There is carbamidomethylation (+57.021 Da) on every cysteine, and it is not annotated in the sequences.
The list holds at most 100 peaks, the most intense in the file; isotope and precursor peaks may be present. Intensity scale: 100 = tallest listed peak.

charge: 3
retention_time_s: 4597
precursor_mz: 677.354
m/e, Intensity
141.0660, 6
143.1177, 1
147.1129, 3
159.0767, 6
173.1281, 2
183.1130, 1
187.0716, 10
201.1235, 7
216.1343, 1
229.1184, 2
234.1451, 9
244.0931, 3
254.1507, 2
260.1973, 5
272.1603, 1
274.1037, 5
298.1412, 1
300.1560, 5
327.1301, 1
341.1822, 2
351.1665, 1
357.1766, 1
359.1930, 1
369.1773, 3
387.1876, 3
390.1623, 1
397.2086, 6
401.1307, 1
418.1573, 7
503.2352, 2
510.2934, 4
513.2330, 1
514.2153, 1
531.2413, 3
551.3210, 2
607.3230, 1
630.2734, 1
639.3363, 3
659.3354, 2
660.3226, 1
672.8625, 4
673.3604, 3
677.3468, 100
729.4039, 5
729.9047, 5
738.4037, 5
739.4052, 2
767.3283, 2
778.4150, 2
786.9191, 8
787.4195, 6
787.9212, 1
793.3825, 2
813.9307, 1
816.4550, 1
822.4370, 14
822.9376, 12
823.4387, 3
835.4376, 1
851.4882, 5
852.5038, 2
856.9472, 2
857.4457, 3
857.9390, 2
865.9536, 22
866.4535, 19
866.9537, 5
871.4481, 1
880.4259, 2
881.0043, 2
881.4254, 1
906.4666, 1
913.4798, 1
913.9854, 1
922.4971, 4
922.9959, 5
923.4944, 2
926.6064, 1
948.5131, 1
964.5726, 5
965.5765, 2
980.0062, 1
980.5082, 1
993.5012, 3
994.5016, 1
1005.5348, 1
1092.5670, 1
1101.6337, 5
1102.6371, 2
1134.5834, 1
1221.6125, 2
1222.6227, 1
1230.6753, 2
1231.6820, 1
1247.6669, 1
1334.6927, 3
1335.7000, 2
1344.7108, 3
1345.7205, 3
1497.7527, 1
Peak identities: 147.1129 is y(1) +K, 234.1451 is y(2) +S, 397.2086 is y(3) +Y, 510.2934 is y(4) +L, 639.3363 is y(5) +E, 738.4037 is y(6) +V, 851.4882 is y(7) +I, 964.5726 is y(8) +L, 1101.6337 is y(9) +H, 551.3210 is y(9) 2+, 1230.6753 is y(10) +E, 1344.7108 is y(11) +N, 672.8625 is y(11) 2+, 729.4039 is y(12) 2+ +I, 786.9191 is y(13) 2+ +D, 822.4370 is y(14) 2+ +A, 865.9536 is y(15) 2+ +S, 922.4971 is y(16) 2+ +L, 980.0062 is y(17) 2+ +D, 187.0716 is b(2) +AD, 300.1560 is b(3) +L, 387.1876 is b(4) +S, 216.1343 is y(2)-H2O, 607.3230 is y(10)-NH3 2+, 813.9307 is y(14)-NH3 2+, 856.9472 is y(15)-H2O 2+, 857.4457 is y(15)-NH3 2+, 369.1773 is b(4)-H2O, 159.0767 is a(2), 272.1603 is a(3), 359.1930 is a(4), 677.3468 is parent 3+, 173.1281 is int(LS-CO), 183.1130 is int(LS-H2O), 201.1235 is int(LS), 229.1184 is int(DL), 244.0931 is int(NE), 274.1037 is int(SAD), 357.1766 is int(INE), 673.3604 is y(11) 2+ M+1, 729.9047 is y(12) 2+ M+1, 739.4052 is y(6) M+1, 787.4195 is y(13) 2+ M+1, 787.9212 is y(13) 2+ M+2, 822.9376 is y(14) 2+ M+1, 823.4387 is y(14) 2+ M+2, 852.5038 is y(7) M+1, 857.9390 is y(15)-NH3 2+ M+1, 866.4535 is y(15) 2+ M+1, 866.9537 is y(15) 2+ M+2, 922.9959 is y(16) 2+ M+1, 923.4944 is y(16) 2+ M+2, 965.5765 is y(8) M+1, 980.5082 is y(17) 2+ M+1, 1102.6371 is y(9) M+1, 1231.6820 is y(10) M+1, 1345.7205 is y(11) M+1
Peptide candidates: {"ADLSADINEHLIVELYSK": "very strong"}
Calculated monoisotopic mass: 2029.0368 Da; Bonds covered: 17 of 17; From protein: Small ribosomal subunit protein uS4 (rpsD, Q7MYH4); Organism: Photorhabdus laumondii; Precursor neutral mass: 2029.040 Da

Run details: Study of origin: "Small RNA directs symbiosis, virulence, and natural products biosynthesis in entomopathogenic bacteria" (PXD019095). Derived from Photorhabdus laumondii. Proteins were cut into peptides with trypsin. The peptides were measured on Q Exactive.